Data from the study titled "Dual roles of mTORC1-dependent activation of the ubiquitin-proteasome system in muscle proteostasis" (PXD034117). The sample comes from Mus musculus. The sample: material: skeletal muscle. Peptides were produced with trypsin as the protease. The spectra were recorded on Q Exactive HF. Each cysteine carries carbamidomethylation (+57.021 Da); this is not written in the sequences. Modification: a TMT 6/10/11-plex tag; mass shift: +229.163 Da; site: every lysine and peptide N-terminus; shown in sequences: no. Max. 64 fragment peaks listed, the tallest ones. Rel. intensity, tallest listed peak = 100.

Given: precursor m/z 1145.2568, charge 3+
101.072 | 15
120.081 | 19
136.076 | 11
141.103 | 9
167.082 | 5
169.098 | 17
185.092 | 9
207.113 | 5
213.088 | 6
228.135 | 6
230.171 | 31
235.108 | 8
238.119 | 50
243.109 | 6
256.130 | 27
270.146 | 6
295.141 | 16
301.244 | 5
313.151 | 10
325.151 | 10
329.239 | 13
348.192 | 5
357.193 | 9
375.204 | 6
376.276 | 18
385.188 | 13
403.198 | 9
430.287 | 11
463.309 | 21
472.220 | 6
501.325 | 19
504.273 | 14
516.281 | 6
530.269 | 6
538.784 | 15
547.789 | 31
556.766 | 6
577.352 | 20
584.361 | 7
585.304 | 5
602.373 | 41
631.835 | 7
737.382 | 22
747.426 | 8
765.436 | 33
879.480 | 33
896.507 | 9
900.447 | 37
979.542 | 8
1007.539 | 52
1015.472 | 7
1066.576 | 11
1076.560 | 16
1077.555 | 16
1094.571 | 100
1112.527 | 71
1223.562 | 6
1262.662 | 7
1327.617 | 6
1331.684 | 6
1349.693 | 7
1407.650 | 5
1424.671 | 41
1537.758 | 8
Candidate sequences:
  VTATYNQSPASFLSSILPSQPDYCNSK - high
Modifications: only the fixed ones | Elemental formula: C146[13C]8H239N35[15N]2O49S | Mass error: +6.1 ppm | Backbone bonds with an ion: 20 of 26 | Source protein: Myotilin (Myot, Q9JIF9) | Position in protein: 84-110 | Neutral mass: 3432.749 Da
Fragment assignments: [(1094.571, "b8"), (1112.527, "y7"), (1007.539, "b7"), (238.119, "int(SPA-H2O)"), (602.373, "b4"), (1424.671, "y10"), (900.447, "y5"), (765.436, "b5"), (879.480, "b6"), (230.171, "tag ion"), (256.130, "int(SPA)"), (737.382, "y4"), (463.309, "y2"), (577.352, "y3"), (120.081, "immonium F"), (501.325, "b3"), (376.276, "y1"), (169.098, "int(PA)"), (1077.555, "b8-H2O M+1"), (1076.560, "b8-H2O"), (295.141, "int(QSP-H2O)"), (101.072, "immonium Q"), (329.239, "b1"), (136.076, "immonium Y"), (1066.576, "a8"), (430.287, "b2"), (313.151, "int(QSP)"), (185.092, "int(SP)"), (403.198, "int(PASF)"), (141.103, "int(PA-CO)"), (747.426, "b5-H2O"), (235.108, "int(SF)"), (979.542, "a7"), (1537.758, "y11"), (1262.662, "b10"), (584.361, "b4-H2O"), (1015.472, "y6"), (1349.693, "b11"), (516.281, "int(PASFL)"), (1223.562, "y8-NH3"), (213.088, "int(PD)"), (556.766, "y7++"), (1331.684, "b11-H2O"), (1327.617, "y9"), (243.109, "int(NQ)"), (1407.650, "y10-NH3"), (301.244, "a1"), (207.113, "int(SF-CO)"), (348.192, "int(SFL)"), (167.082, "int(SP-H2O)")]